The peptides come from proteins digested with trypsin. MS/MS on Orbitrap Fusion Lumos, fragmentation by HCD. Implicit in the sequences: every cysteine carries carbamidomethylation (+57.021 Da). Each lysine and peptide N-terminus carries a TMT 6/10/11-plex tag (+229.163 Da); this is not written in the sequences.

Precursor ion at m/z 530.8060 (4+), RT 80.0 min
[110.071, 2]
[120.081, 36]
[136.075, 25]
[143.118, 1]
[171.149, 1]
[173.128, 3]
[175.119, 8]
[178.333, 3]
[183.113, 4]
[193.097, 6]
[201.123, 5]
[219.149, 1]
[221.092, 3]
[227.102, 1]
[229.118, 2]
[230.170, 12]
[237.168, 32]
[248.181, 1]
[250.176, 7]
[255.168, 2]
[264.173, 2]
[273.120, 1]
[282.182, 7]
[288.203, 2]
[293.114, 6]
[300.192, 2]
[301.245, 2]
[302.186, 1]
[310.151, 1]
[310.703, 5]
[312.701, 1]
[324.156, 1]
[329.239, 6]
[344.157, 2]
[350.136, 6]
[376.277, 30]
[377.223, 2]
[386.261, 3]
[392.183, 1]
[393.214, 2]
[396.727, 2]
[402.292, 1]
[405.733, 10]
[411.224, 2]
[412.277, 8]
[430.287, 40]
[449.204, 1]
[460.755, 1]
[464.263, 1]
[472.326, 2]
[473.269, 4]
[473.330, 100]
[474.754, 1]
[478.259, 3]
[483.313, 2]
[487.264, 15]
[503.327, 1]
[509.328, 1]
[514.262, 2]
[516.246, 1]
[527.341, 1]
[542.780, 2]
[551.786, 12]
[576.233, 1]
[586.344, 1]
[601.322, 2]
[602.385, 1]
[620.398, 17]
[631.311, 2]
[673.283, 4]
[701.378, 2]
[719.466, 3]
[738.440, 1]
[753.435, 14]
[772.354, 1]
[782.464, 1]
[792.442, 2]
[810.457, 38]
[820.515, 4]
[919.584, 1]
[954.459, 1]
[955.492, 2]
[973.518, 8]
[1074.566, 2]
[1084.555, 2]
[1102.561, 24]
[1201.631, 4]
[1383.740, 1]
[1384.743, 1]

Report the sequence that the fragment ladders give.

Precursor m/z 530.8060, charge 4+, neutral mass 2119.195 Da.

The y ions, taken from the C-terminus, build up from water plus a proton (19.018):
y1 376.277: +357.259 = K(+229.16)
y2 473.330: +97.053 = P
y3 620.398: +147.068 = F
y4 719.466: +99.068 = V
y5 820.515: +101.049 = T
y6 919.584: +99.069 = V
MH+ - last y ion: 1200.62 = a gap (residues unknown)

Stepping through the b ions from the N-terminus, beginning from a proton (1.007):
b1 329.239: +328.232 = V with the terminal +229.16
b2 430.287: +101.048 = T
b3 527.341: +97.054 = P
b5 753.435: +226.094 = possibly E + P (order not shown)
b6 810.457: +57.022 = G
b7 973.518: +163.061 = Y
b8 1102.561: +129.043 = E
b9 1201.631: +99.070 = V

Together the steps give VTP[gap 226.094]GYEVVTVFPK, with each open stretch written as its mass.

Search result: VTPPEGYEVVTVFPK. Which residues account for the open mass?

Gap 226.094 -> PE (226.095)
Its calculated mass is 2119.197 Da, and the precursor gives 2119.195.

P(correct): 99%
Annotated peaks: 473.33 y2, 430.29 b2, 810.46 b6, 120.08 imm F, 237.17 y2++, 376.28 y1, 136.08 imm Y, 1102.56 b8, 620.40 y3, 753.44 b5, 230.17 cleaved tag, 973.52 b7, 412.28 b2-H2O, 282.18 internal VVT-H2O, 193.10 internal GY-CO, 329.24 b1, 293.11 internal YE, 350.14 internal EGY, 310.70 y3++, 201.12 internal VT, 183.11 internal VT-H2O, 1201.63 b9, 820.52 y5, 673.28 internal PPEGYE, 173.13 internal VT-CO, 221.09 internal GY, 719.47 y4, 1084.56 b8-H2O, 300.19 internal VVT, 301.25 a1, 229.12 internal EV, 792.44 b6-H2O, 1074.57 a8, 509.33 b3-H2O, 919.58 y6, 227.10 internal PE, 302.19 y3-NH3++, 602.39 y3-H2O, 449.20 internal GYEV, 527.34 b3, 392.18 internal YEV, 1384.74 b11-H2O isotope, 1383.74 b11-H2O, 782.46 a6, 576.23 internal PEGYE, 324.16 internal PPE, 402.29 a2